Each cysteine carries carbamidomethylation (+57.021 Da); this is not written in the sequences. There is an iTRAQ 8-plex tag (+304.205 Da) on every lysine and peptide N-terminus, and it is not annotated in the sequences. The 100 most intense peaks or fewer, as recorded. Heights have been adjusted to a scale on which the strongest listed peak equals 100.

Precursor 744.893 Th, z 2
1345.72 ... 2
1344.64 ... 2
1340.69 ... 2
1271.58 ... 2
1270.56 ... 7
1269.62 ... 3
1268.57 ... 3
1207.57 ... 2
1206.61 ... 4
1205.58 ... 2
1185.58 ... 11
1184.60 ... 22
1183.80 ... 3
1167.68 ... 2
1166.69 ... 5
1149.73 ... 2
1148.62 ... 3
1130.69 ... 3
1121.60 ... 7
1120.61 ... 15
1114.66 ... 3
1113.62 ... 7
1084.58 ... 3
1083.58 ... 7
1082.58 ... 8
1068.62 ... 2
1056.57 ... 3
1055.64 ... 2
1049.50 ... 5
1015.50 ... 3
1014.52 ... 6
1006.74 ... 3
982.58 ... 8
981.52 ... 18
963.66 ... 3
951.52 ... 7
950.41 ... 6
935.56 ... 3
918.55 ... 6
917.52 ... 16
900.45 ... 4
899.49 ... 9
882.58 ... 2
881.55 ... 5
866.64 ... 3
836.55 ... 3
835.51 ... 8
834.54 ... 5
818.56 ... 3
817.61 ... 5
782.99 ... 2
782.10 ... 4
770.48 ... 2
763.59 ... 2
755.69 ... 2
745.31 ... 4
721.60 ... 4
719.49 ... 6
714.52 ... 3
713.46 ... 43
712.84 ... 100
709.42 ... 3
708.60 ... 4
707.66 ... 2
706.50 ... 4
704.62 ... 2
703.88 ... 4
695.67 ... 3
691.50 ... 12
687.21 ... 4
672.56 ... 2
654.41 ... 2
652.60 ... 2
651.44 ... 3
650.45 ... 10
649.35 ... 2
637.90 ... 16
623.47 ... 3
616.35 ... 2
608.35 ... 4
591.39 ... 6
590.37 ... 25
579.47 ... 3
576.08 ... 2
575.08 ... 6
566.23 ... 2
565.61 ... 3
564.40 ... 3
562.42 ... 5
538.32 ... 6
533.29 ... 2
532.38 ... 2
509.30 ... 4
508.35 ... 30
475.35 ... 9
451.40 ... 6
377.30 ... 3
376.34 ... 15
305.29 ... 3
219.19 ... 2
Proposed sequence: AVDEM(+15.99)N(+0.98)GK 99%
Modified residues: oxidation on M5 and deamidation on N6
Molecular formula: C48[13C]14H105N15[15N]2O22S
Theoretical neutral mass: 1487.7751 Da
Neutral mass: 1487.771 Da
Stretches of unproven order: none
Peak labels:
376.34,b1
377.30,b1 13C
451.40,y1
475.35,b2
508.35,y2
509.30,y2 13C
562.42,a3
590.37,b3
591.39,b3 13C
623.47,y3
691.50,a4
719.49,b4
770.48,y4
881.55,y5-H2O
882.58,y5-H2O 13C
899.49,y5
900.45,y5 13C
981.52,b6
982.58,b6 13C
1014.52,y6
1015.50,y6 13C
1113.62,y7
1114.66,y7 13C

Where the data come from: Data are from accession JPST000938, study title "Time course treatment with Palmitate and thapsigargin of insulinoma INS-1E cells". This sample is of Rattus rattus origin. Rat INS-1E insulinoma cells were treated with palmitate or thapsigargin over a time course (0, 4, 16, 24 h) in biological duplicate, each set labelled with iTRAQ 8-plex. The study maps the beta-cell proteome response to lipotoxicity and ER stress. The sample: material: INS-1E insulinoma cells; strain: INS-1E. Protease for the digest: trypsin. Fragment spectra were generated by CID and measured on LTQ Orbitrap Velos. Fragment m/z values are accurate only to about 0.5.